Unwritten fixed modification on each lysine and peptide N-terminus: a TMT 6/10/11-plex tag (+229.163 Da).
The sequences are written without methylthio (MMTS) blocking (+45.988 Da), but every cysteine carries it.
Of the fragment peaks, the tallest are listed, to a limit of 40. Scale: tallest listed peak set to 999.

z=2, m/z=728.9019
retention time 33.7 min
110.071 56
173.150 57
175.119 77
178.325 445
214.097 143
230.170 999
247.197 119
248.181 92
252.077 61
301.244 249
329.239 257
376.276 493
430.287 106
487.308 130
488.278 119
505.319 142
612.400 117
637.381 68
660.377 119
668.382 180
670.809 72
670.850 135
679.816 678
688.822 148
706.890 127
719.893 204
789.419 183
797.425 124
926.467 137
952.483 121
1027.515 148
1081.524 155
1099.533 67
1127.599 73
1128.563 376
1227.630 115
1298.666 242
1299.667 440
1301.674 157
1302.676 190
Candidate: VTTEEYQ[Deamidated]K
Match confidence: 99%
Calculated mass: 1455.7863 Da | Precursor mass error: +2.0 ppm | Explained intensity: 52% | Backbone bonds with an ion: 7 of 7 | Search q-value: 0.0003 | Protein: MICOS complex subunit Mic19 (Chchd3, Q9CRB9) | Organism: Mus musculus | Precursor neutral mass: 1455.789 Da
Peak assignments:
110.071 56 "?"
173.150 57 "?"
175.119 77 "?"
178.325 445 "?"
214.097 143 "?"
230.170 999 "whole tag"
247.197 119 "?"
248.181 92 "?"
252.077 61 "?"
301.244 249 "a1"
329.239 257 "b1"
376.276 493 "y1"
430.287 106 "b2"
487.308 130 "y2-H2O"
488.278 119 "?"
505.319 142 "y2"
612.400 117 "?"
637.381 68 "?"
660.377 119 "b4"
668.382 180 "y3"
670.809 72 "?"
670.850 135 "?"
679.816 678 "?"
688.822 148 "?"
706.890 127 "?"
719.893 204 "p-H2O^2"
789.419 183 "b5"
797.425 124 "y4"
926.467 137 "y5"
952.483 121 "b6"
1027.515 148 "y6"
1081.524 155 "b7"
1099.533 67 "?"
1127.599 73 "?"
1128.563 376 "y7"
1227.630 115 "?"
1298.666 242 "?"
1299.667 440 "?"
1301.674 157 "?"
1302.676 190 "?"

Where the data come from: organism=Mus musculus. The sample: strain: C57BL/6J; material: quadriceps muscle; extract: TiO2 phosphopeptide enrichment (acetyl-lysine flow-through); sex: male; mixed groups: young, aged, aged + Corylin, pooled reference. The proteins were cleaved with trypsin. Instrument for these spectra: Orbitrap Fusion Lumos.